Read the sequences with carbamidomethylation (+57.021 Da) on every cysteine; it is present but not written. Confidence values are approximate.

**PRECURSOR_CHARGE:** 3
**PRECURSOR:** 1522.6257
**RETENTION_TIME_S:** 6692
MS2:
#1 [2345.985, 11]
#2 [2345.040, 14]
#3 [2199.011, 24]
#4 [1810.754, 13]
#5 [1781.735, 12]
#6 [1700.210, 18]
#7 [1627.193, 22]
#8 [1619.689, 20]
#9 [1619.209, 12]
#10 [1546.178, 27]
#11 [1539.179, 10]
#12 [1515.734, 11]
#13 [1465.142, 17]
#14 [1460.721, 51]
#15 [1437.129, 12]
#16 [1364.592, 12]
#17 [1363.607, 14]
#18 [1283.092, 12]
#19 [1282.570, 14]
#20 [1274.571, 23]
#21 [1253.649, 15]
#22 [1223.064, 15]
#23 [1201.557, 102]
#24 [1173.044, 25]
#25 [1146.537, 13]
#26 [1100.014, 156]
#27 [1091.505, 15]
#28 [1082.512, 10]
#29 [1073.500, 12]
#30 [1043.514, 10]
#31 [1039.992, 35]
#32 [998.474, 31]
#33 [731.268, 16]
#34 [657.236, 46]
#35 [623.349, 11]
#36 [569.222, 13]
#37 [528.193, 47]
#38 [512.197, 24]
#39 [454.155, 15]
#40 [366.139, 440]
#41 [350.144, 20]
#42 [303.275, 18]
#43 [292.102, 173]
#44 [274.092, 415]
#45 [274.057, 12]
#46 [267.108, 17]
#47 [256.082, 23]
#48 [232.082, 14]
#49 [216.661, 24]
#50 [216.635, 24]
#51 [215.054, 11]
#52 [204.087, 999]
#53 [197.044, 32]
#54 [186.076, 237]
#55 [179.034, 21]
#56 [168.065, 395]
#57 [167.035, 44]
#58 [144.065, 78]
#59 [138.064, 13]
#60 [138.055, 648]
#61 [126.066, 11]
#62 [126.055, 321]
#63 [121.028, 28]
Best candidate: HENTSSSPIQYEFSLTR, glycosylated (about 2570 Da of glycan, composition uncertain) - fairly confident
Neutral mass: 4564.855 Da
Peak labels: oxonium HexNAc fragment at 138.055 | oxonium HexNAc fragment at 144.065 | oxonium HexNAc-2H2O at 168.065 | oxonium HexNAc-H2O at 186.076 | oxonium HexNAc at 204.087 | b2 at 267.108 | oxonium NeuAc-H2O at 274.092 | oxonium NeuAc at 292.102 | oxonium HexHexNAc at 366.139 | oxonium Hex2HexNAc at 528.193 | y5 at 623.349 | oxonium HexHexNAcNeuAc at 657.236 | Y0 2+ at 998.474 | y8 at 1043.514 | Y1 2+ at 1100.014 | Y2 2+ at 1201.557 | y10 at 1253.649 | Y3 2+ at 1282.570 | Y4 2+ at 1363.607 | Y1 at 2199.011

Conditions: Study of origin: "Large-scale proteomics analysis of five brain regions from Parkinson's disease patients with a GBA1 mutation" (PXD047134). This sample is of Homo sapiens origin. Experimental condition: material: brain tissue; clinical group: idiopathic Parkinson's disease. Protein cleavage by trypsin. Tandem mass spectra were obtained on Q Exactive HF by means of HCD fragmentation.